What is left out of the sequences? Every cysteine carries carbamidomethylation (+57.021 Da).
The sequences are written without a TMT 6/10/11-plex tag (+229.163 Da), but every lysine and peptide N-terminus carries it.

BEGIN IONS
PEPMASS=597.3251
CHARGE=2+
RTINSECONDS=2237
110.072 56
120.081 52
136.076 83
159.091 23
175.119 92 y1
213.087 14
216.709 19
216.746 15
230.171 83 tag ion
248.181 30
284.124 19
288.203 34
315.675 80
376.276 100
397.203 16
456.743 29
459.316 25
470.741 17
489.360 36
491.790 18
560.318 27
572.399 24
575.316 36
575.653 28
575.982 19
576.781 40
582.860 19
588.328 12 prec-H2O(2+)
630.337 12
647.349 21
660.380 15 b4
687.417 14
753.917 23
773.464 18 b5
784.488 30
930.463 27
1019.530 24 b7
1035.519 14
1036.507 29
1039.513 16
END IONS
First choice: TIESLMDR
Estimated confidence: 90%
Modifications: only the fixed ones
Molecular formula: C47[13C]4H89N12[15N]O17S
Monoisotopic mass: 1192.6325 Da
Bonds covered: 3 of 7
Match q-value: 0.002
Taxon: Rattus norvegicus

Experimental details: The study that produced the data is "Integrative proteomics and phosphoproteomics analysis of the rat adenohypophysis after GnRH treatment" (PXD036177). The sample material stems from Rattus norvegicus. Experimental condition: material: adenohypophysis; multiplexed conditions: negative control and GnRH (gonadorelin) treated. Proteins were digested with trypsin. MS/MS on Q Exactive HF, fragmentation by HCD.